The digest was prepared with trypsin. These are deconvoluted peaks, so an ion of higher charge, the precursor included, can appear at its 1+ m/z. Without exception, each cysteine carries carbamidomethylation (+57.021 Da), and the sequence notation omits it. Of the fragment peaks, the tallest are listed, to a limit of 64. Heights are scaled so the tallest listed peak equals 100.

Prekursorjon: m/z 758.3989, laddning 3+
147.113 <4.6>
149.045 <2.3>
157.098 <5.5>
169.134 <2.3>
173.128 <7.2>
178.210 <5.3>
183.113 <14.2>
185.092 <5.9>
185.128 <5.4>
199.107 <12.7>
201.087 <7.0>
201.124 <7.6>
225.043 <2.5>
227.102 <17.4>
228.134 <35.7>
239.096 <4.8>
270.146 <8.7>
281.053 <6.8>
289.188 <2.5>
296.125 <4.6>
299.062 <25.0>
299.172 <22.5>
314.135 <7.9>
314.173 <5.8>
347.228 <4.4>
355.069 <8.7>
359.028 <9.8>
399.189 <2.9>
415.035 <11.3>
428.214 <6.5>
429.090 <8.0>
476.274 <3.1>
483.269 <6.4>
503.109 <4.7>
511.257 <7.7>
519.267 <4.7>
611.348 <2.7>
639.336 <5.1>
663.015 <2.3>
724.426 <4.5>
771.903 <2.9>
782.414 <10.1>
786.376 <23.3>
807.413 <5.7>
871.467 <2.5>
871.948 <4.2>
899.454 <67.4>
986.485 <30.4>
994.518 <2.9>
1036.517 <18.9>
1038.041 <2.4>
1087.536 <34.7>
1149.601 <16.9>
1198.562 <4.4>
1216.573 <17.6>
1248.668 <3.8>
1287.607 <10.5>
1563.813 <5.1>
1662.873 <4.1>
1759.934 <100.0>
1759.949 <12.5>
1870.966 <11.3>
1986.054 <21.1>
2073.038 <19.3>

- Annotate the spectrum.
  y_1	147.113
int SP-CO	157.098
a_2	173.128
b_2-H2O	183.113
int SP	185.092
int PE-CO	199.107
b_2	201.124
int PE	227.102
b_3-H2O	270.146
y_3	289.188
int SPE-H2O	296.125
int SPE	314.135
int PVSD	399.189
y_5	483.269
y_15²⁺	782.414
y_8	786.376
y_17-H2O²⁺	871.467
y_17-NH3²⁺	871.948
y_9	899.454
y_10	1036.517
y_11	1149.601
y_12	1248.668
y_15	1563.813
y_16	1662.873
y_17	1759.934
y_18-H2O	1870.966

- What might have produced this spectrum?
  VTSPEPVSDLVLHISTDGHAAK
Certainty: 99%
Lower-ranked matches: none close

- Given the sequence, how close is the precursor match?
  The theoretical value, m/z 758.3973, yields a relative error of +2.2 ppm.

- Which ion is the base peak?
  The peak at m/z 1759.934 is y_17: the last 17 residues (PVSDLVLHISTDGHAAK), charge 1+.